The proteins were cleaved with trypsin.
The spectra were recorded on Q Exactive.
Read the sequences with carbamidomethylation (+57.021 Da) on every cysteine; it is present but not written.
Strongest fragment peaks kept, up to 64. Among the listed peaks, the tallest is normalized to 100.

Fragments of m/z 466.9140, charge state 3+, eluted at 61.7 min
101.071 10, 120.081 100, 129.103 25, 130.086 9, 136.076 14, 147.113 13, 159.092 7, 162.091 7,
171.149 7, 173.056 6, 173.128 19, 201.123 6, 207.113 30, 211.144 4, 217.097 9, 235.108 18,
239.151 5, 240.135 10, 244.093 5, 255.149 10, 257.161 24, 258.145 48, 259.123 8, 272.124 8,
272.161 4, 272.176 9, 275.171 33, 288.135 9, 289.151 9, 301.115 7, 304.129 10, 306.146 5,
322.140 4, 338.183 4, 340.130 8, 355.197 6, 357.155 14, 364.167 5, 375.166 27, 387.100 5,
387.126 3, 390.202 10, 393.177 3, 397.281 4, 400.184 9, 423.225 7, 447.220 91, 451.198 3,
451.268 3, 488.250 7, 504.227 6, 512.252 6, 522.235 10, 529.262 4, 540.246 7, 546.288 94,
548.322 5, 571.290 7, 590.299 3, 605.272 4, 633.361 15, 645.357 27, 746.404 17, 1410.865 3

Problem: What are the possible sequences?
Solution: FSFSALTVVGDQK
Estimated probability: 0.99

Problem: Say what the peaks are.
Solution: 147.113 [y1 +K]; 275.171 [y2 +Q]; 390.202 [y3 +D]; 447.220 [y4 +G]; 546.288 [y5 +V]; 645.357 [y6 +V]; 746.404 [y7 +T]; 235.108 [b2 +FS]; 540.246 [b5 +FSA]; 129.103 [y1-H2O]; 130.086 [y1-NH3]; 257.161 [y2-H2O]; 258.145 [y2-NH3]; 529.262 [y5-NH3]; 217.097 [b2-H2O]; 364.167 [b3-H2O]; 451.198 [b4-H2O]; 522.235 [b5-H2O]; 207.113 [a2]; 512.252 [a5]; 173.056 [int(GD)]; 173.128 [int(TV-CO)]; 201.123 [int(TV)]; 244.093 [int(DQ)]; 272.124 [int(VGD)]; 272.161 [int(SAL)]; 288.135 [int(FSA-H2O)]; 301.115 [int(GDQ)]; 304.129 [int(SFS-H2O)]; 306.146 [int(FSA)]; 322.140 [int(SFS)]; 393.177 [int(SFSA)]; 400.184 [int(VGDQ)]; 101.071 [immonium Q]; 120.081 [immonium F]

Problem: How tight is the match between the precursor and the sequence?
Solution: The error is +0.8 ppm relative to the theoretical m/z of 466.9136.

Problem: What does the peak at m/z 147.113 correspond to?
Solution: It is y1 at m/z 147.113: the last residue (K), charge 1+.